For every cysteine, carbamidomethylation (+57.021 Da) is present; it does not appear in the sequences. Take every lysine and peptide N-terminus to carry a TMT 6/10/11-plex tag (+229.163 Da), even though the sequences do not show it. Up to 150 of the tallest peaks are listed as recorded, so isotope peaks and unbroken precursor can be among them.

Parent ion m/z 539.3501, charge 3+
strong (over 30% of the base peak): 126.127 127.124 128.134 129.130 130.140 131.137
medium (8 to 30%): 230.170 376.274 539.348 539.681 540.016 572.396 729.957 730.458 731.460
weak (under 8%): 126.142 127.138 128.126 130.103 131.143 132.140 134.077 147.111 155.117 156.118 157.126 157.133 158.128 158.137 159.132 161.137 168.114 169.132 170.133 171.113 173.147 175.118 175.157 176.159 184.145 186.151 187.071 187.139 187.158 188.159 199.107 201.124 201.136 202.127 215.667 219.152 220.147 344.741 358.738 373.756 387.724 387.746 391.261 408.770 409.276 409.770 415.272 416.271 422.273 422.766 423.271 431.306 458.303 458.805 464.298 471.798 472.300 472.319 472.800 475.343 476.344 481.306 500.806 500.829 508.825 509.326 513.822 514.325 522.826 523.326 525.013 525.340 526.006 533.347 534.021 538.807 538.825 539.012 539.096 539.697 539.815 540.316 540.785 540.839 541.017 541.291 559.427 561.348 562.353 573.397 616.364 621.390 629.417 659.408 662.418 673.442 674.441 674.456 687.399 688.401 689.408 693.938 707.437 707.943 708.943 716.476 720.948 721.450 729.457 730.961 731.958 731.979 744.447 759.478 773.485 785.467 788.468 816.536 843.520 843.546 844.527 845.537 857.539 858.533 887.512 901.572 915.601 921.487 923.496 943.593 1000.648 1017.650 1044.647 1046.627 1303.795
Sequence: KEGAVTPVK, probability 0.99
Share of listed intensity explained: 74%
Bonds covered: 7 of 8
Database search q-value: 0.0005
Protein match: Cysteine peptidase 3 (A0A8K1NY12)
Residues: 158-166
Observed mass: 1615.028 Da
Order not fixed by the main ion series: K1-E2
Peaks accounted for:
129.130 → reporter
128.134 → reporter
131.137 → reporter
126.127 → reporter
127.124 → reporter
130.140 → reporter
539.348 → parent^3
572.396 → y3
376.274 → y1
230.170 → tag ion
539.681 → parent^3 13C
540.016 → parent^3 13C2
422.766 → b4^2
472.300 → b5^2
673.442 → y4
573.397 → y3 13C
522.826 → b6^2
132.140 → reporter 13C
475.343 → y2
523.326 → b6^2 13C
816.536 → a4
844.527 → b4
423.271 → b4^2 13C
1044.647 → b6
128.126 → reporter
472.800 → b5^2 13C
943.593 → b5
533.347 → parent-H2O^3
559.427 → a1
131.143 → reporter
845.537 → b4 13C
915.601 → a5
843.546 → y6
513.822 → b6-H2O^2
358.738 → b2^2
476.344 → y2 13C
127.138 → reporter
674.441 → y4 13C
773.485 → b3
716.476 → b2
422.273 → y6^2

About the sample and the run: The study profiles the proteins of extracellular vesicles isolated from the culture medium of the microalga Haematococcus pluvialis at three growth stages (green vegetative motile, green nonmotile, red nonmotile cyst), grown under high light and sodium acetate stress. Two biological replicates per stage were TMT-labelled, pooled, and fractionated by HPLC before LC-MS/MS. Sample details: organism: Haematococcus pluvialis; material: extracellular vesicles from culture medium; treatment: high light (350 µmol/m2/s) and sodium acetate (45 mM) stress; extract: exosome protein extraction kit, tryptic peptides; method: TMT labelling, HPLC fractionation, LC-MS/MS. Proteolysis: trypsin.